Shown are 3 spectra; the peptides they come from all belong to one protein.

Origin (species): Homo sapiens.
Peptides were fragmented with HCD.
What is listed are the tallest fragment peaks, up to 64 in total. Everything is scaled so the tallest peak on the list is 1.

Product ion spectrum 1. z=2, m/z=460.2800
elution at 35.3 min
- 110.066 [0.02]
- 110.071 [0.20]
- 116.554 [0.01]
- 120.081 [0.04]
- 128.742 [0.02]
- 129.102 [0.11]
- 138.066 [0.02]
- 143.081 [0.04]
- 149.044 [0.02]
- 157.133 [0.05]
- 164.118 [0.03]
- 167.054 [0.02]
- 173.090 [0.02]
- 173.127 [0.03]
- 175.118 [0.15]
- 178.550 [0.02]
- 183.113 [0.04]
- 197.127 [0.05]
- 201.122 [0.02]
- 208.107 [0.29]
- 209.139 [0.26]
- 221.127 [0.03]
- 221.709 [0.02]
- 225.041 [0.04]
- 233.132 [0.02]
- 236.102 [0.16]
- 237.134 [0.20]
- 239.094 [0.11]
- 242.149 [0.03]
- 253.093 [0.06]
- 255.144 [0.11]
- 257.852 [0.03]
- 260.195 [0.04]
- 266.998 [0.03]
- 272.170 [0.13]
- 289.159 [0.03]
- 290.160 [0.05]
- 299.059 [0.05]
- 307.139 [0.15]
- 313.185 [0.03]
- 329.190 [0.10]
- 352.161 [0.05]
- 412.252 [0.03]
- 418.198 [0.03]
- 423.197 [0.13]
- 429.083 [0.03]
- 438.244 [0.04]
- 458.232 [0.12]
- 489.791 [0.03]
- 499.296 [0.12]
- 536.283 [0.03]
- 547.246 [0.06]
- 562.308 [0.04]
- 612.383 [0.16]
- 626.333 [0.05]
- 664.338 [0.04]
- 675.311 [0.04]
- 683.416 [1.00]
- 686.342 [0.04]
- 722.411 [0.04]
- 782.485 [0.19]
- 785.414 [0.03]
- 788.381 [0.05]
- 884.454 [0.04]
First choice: HVALQVPR
Confidence: high
Fragment annotation:
ion	m/z
y1	175.118
y2	272.170
y4	499.296
y5	612.383
y6	683.416
y7	782.485
b2	237.134
y2-NH3	255.144
b3-H2O	290.160
a2	209.139
int(VP)	197.127
int(LQ)	242.149
int(ALQ)	313.185
int(VALQ)	412.252
imm(H)	110.071

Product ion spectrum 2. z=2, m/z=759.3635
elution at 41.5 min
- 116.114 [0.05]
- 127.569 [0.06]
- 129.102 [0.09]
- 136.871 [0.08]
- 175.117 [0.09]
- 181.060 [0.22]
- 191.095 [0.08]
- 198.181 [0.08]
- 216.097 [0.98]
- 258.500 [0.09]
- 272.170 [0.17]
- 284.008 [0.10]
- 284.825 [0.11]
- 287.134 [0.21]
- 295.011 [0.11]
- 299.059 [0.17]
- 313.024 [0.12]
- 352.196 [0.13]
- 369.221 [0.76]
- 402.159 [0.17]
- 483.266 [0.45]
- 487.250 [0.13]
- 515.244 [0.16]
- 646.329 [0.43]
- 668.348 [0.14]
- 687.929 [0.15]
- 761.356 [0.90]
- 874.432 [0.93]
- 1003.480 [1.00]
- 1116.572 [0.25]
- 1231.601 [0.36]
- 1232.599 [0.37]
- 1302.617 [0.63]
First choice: SQADLELDYNPPR
Confidence: very high
Fragment annotation:
ion	m/z
y1	175.117
y2	272.170
y3	369.221
y4	483.266
y5	646.329
y6	761.356
y7	874.432
y8	1003.480
y9	1116.572
y10	1231.601
y11	1302.617
b2	216.097
b3	287.134
b4	402.159
b5	515.244
y3-NH3	352.196
a5	487.250
y10 M+1	1232.599

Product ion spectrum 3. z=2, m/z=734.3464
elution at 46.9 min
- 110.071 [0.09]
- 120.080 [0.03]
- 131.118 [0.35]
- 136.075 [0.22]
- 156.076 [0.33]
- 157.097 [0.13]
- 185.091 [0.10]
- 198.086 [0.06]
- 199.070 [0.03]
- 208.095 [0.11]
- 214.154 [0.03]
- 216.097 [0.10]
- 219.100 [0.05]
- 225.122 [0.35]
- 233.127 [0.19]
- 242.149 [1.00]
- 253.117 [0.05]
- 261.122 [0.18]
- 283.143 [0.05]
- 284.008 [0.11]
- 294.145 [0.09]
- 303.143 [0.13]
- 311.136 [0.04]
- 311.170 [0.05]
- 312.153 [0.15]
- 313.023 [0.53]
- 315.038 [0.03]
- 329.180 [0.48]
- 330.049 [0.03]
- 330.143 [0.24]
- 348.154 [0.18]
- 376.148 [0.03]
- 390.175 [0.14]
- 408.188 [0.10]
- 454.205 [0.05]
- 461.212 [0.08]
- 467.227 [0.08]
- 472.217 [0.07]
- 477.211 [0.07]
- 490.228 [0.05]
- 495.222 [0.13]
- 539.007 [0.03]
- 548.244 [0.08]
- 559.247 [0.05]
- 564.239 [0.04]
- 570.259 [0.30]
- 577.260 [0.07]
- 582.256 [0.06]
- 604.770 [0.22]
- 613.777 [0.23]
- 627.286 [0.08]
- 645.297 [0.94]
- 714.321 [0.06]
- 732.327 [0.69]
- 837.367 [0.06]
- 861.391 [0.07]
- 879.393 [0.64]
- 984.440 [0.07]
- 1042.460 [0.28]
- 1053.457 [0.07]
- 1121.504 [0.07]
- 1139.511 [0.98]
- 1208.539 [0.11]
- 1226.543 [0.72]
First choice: LQSPYFSPSASFH
Confidence: very high
Fragment annotation:
ion	m/z
y1	156.076
y2	303.143
y3	390.175
y4	461.212
y5	548.244
y6	645.297
y7	732.327
y8	879.393
y9	1042.460
y10	1139.511
y10++	570.259
y11	1226.543
y11++	613.777
b2	242.149
b3	329.180
y6-H2O	627.286
y7-H2O	714.321
y8-H2O	861.391
y10-H2O	1121.504
y11-H2O	1208.539
y11-H2O++	604.770
b2-NH3	225.122
b3-H2O	311.170
b3-NH3	312.153
a2	214.154
int(SP-CO)	157.097
int(SP)	185.091
int(QS-H2O)	198.086
int(QS)	216.097
int(PY-CO)	233.127
int(PY)	261.122
int(YF-CO)	283.143
int(YF)	311.136
int(SPY-H2O)	330.143
int(SPY)	348.154
int(PYF)	408.188
int(PSASF)	490.228
int(SPYF)	495.222
imm(H)	110.071
imm(F)	120.080
imm(Y)	136.075

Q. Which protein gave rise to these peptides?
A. Protein chibby homolog 2 (CBY2, Q8NA61).

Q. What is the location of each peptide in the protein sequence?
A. SQADLELDYNPPR (108-120), LQSPYFSPSASFH (142-154), HVALQVPR (233-240).

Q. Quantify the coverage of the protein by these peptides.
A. The sequence coverage is 34 of 448 residues, equal to 8%.